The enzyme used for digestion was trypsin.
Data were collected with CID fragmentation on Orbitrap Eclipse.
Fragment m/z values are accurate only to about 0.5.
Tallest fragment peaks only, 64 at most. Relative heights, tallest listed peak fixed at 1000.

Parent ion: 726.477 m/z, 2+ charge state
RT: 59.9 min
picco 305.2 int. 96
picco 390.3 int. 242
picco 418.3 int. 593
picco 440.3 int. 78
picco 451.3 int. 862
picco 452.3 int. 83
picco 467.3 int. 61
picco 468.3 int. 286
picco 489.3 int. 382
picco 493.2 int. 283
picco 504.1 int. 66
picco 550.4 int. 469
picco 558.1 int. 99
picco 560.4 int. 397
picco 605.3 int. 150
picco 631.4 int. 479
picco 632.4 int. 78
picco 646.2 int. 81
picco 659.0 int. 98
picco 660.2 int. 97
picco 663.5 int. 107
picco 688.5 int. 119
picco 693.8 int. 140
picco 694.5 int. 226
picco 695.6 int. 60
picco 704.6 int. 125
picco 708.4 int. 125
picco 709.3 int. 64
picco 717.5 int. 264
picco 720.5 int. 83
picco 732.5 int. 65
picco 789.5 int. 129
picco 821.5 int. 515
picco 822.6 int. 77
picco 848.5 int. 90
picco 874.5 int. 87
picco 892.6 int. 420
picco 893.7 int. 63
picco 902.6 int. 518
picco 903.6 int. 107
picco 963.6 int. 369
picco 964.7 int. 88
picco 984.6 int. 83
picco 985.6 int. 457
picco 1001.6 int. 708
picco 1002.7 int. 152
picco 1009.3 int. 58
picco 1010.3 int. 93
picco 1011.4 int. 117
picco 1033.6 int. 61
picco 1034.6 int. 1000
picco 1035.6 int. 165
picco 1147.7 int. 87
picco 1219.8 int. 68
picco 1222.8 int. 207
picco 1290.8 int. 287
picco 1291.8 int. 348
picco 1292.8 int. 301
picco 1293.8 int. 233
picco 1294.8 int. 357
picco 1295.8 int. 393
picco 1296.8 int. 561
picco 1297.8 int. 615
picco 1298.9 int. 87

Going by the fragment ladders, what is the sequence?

The neutral mass of the precursor (m/z 726.477, 2+) is 1450.939 Da.

y ladder (C-terminus first), start = water + proton (19.018):
y1 451.3: +432.3 = K(+304.21)
y? 708.4: +257.1 = a gap (could be A + W, or C(+57.02) + P, or E + Q, or R + T, in either order)
y? 821.5: +113.1 = L/I
y? 892.6: +71.1 = A
y? 963.6: +71.0 = A
y? 1034.6: +71.0 = A
From the last y ion to the intact peptide (MH+): 417.3 = L/I with the terminal +304.21

b ladder as read from the N-terminus, with a proton (1.007) as the base:
b1 418.3: +417.3 = L/I with the terminal +304.21
b2 489.3: +71.0 = A
b3 560.4: +71.1 = A
b4 631.4: +71.0 = A
b? 1001.6: +370.2 = residues not identified by this step
MH+ minus water minus the last b ion: 432.3 = K(+304.21)

Together the steps give [TMTpro]-LAAAL[257.1 Da]K[TMTpro], with each open stretch written as its mass. Leu and Ile weigh the same, so both are written L.

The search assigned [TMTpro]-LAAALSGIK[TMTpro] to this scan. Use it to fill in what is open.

SGI weighs 257.138, for the gap of 257.1.
Whole peptide: calculated 1450.937 Da, measured 1450.939.

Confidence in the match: near certain, 99%
Labelled peaks:
* 1034.6 = y(8)
* 451.3 = y(1)
* 1001.6 = b(8)
* 418.3 = b(1)
* 821.5 = y(5)
* 631.4 = b(4)
* 892.6 = y(6)
* 560.4 = b(3)
* 489.3 = b(2)
* 963.6 = y(7)
* 717.5 = precursor-H2O 2+
* 390.3 = a(1)
* 1035.6 = y(8) 13C
* 1002.7 = b(8) 13C
* 708.4 = y(4)
* 964.7 = y(7) 13C
* 874.5 = y(6)-H2O
* 452.3 = y(1) 13C
* 632.4 = b(4) 13C
* 822.6 = y(5) 13C
* 709.3 = y(4) 13C
* 893.7 = y(6) 13C